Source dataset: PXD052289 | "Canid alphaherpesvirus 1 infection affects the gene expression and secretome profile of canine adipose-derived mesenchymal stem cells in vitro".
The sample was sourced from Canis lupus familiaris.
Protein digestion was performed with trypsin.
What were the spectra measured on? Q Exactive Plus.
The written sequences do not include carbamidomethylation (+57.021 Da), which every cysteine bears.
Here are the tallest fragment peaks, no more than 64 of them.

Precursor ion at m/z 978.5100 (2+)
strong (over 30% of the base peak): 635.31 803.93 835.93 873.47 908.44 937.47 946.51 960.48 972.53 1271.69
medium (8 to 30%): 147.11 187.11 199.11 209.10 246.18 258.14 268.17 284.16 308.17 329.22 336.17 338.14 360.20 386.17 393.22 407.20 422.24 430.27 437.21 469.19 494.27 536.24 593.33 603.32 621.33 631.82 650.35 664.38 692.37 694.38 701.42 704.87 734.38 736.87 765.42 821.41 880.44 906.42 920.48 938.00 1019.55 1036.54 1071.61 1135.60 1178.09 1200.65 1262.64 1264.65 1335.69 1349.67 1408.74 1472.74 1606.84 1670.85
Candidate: VSVPTHAEVVGDASLTM(+15.99)VK [99%]
PTMs: oxidation on M17
Chemical formula: C84H142N22O29S
Calculated monoisotopic mass: 1955.0034 Da
Precursor mass error: +1.1 ppm
Matched intensity: 77%
Protein: Versican core protein (VCAN, A0A8P0NAS1)
Location: 102-120
Neutral mass: 1955.005 Da
Residues whose order the peaks leave open: V1-S2, P4-T5
Fragment ions:
147.11 y(1)
246.18 y(2)
393.22 y(3)
494.27 y(4)
694.38 y(6)
765.42 y(7)
880.44 y(8)
937.47 y(9)
1036.54 y(10)
1135.60 y(11)
1264.65 y(12)
1335.69 y(13)
1472.74 y(14)
736.87 y(14)(2+)
1670.85 y(16)
835.93 y(16)(2+)
187.11 b(2)
621.33 b(6)
692.37 b(7)
821.41 b(8)
920.48 b(9)
1019.55 b(10)
1262.64 b(13)
631.82 b(13)(2+)
1349.67 b(14)
329.22 y(3)-CH4SO
430.27 y(4)-CH4SO
701.42 y(7)-CH4SO
873.47 y(9)-CH4SO
972.53 y(10)-CH4SO
1071.61 y(11)-CH4SO
1200.65 y(12)-CH4SO
1271.69 y(13)-CH4SO
1408.74 y(14)-CH4SO
704.87 y(14)-CH4SO(2+)
1606.84 y(16)-CH4SO
803.93 y(16)-CH4SO(2+)
268.17 b(3)-H2O
603.32 b(6)-H2O
664.38 a(7)
946.51 p-CH4SO(2+)
199.11 int(PT)
209.10 int(HA)
284.16 int(SVP)
336.17 int(PTH)
338.14 int(HAE)
407.20 int(PTHA)
437.21 int(HAEV)
635.31 int(PTHAEV)